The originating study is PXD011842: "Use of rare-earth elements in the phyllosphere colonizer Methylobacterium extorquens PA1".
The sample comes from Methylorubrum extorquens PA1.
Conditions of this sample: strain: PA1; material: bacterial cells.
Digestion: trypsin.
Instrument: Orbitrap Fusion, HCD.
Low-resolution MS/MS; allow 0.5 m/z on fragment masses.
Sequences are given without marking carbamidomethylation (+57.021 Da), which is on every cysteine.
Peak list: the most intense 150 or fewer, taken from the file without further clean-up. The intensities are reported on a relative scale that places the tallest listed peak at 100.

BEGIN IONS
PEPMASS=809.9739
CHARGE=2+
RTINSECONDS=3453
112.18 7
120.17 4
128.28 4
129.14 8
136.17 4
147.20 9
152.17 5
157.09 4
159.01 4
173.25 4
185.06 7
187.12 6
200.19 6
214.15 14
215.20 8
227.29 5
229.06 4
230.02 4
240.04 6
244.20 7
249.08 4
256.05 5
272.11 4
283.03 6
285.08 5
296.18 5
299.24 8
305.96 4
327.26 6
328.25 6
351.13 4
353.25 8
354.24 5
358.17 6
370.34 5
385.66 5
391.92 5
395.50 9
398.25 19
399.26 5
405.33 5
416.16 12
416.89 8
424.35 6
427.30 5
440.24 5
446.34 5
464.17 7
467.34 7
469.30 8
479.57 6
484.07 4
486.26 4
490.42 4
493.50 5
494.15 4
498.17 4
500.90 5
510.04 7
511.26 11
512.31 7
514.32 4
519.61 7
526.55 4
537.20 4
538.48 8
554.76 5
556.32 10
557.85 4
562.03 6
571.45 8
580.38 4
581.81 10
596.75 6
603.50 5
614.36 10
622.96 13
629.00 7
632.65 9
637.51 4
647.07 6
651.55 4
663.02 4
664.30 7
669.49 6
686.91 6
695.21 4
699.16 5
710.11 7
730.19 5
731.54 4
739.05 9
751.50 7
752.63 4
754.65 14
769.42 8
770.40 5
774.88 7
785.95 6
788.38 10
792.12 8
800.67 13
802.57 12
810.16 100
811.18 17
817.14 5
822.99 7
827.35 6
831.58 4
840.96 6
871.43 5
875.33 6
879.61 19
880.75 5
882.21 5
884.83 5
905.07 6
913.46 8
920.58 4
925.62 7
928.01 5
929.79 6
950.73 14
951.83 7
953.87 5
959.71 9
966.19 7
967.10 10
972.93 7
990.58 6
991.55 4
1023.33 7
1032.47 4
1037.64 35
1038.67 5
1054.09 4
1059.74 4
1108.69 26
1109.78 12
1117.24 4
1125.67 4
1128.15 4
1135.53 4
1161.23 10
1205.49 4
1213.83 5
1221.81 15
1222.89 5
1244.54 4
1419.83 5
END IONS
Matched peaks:
- y11+, 1037.64
- y12+, 1108.69
- b5+, 398.25
- y9+, 879.61
- y13+, 1221.81
- y10+, 950.73
- b3+, 214.15
- p-H2O++, 800.67
- y12+ isotope, 1109.78
- y4+, 416.16
- b6+, 511.26
- y6+, 614.36
- a4+, 299.24
- y10+ isotope, 951.83
- y7+, 751.50
- b4+, 327.26
- b8+, 669.49
- y9+ isotope, 880.75
- y13+ isotope, 1222.89
- y11+ isotope, 1038.67
- a5+, 370.34
Interpretation: AAALALASAGAHVVAVAR, 0.99
Modifications: none | Calculated mass: 1617.9315 Da | Mass error: +1.1 ppm | Cleavages seen: 10 of 17 | Neutral mass: 1617.933 Da | Residues the ladder does not order: G10-A11, A15-R18